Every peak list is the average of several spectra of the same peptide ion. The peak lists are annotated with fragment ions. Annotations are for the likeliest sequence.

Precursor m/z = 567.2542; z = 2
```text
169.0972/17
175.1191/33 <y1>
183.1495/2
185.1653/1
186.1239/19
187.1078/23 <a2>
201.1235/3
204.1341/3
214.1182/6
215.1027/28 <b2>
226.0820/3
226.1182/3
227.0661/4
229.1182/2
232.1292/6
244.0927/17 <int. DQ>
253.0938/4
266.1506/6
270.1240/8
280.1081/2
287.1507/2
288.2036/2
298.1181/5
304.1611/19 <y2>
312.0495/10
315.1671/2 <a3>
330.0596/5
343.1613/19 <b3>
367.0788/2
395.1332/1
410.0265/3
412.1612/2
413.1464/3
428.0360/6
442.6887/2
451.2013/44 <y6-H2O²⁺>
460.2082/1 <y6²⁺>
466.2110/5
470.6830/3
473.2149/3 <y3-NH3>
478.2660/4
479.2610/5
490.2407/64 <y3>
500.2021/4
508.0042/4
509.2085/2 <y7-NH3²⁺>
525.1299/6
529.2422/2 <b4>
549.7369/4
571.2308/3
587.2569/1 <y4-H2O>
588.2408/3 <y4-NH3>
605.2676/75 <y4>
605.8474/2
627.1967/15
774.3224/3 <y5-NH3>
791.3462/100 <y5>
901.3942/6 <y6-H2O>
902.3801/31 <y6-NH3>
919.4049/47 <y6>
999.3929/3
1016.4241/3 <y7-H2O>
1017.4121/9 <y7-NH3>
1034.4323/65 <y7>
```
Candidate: VDQWDWER
Chance of being right: 0.99
Mods: none; Formula: C51H68N14O16; Bond coverage: 7 of 7; Taxon: Escherichia coli

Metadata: The origin of the sample is Escherichia coli. Fragmented by HCD.